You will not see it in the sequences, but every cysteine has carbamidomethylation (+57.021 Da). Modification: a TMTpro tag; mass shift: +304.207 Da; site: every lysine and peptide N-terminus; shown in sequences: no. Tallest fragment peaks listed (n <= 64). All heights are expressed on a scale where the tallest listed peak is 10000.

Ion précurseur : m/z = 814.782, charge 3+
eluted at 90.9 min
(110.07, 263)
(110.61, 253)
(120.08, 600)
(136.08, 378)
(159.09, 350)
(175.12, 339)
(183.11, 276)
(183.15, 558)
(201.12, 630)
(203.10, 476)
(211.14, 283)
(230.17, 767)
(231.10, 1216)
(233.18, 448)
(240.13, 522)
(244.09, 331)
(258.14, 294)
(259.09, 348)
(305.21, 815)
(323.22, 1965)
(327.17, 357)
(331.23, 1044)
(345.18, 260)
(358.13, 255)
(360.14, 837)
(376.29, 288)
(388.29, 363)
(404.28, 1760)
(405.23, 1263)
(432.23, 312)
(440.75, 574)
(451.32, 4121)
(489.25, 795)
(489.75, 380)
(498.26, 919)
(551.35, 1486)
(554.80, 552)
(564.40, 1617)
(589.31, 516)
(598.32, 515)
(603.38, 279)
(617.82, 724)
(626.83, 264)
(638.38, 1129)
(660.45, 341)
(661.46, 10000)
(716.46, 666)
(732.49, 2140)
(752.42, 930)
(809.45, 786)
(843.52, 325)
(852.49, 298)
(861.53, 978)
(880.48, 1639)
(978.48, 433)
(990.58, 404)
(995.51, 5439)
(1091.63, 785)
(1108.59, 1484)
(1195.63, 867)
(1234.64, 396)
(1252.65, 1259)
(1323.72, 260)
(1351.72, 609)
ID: VFSNGADLSGVTEEAPLK
Confidence: 99%
Other possibilities: none
Elemental formula: C96[13C]14H178N22[15N]4O35
Calculated monoisotopic mass: 2441.3299 Da
Matched intensity: 78%
Bond coverage: 17 of 17
From protein: Alpha-1-antitrypsin (SERPINA1, P01009)
Location: 335-352
Species: Homo sapiens
Peak annotations: y3 at 661.46, b7 at 995.51, y1 at 451.32, y4 at 732.49, b1 at 404.28, b6 at 880.48, y2 at 564.40, b2 at 551.35, b8 at 1108.59, b10 at 1252.65, internal TE at 231.10, b3 at 638.38, y3++ at 331.23, y5 at 861.53, b4 at 752.42, b9 at 1195.63, internal TEE at 360.14, whole tag at 305.21, b5 at 809.45, y7 at 1091.63, internal LS at 201.12, b11 at 1351.72, immonium F at 120.08, internal PL-CO at 183.15, internal LSG-H2O at 240.13, internal TE-CO at 203.10, b7-NH3 at 978.48, y6 at 990.58, b10-H2O at 1234.64, internal EE at 259.09, internal GAD at 244.09, y5-H2O at 843.52, a6 at 852.49, internal LSG at 258.14, a1 at 376.29, internal PL at 211.14, internal LS-H2O at 183.11, internal SGVT at 345.18, a11 at 1323.72, internal NGAD at 358.13

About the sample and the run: The specimen is from Homo sapiens. Enzymatic digestion was performed using trypsin. Acquisition details: instrument Orbitrap Exploris 480, fragmentation HCD.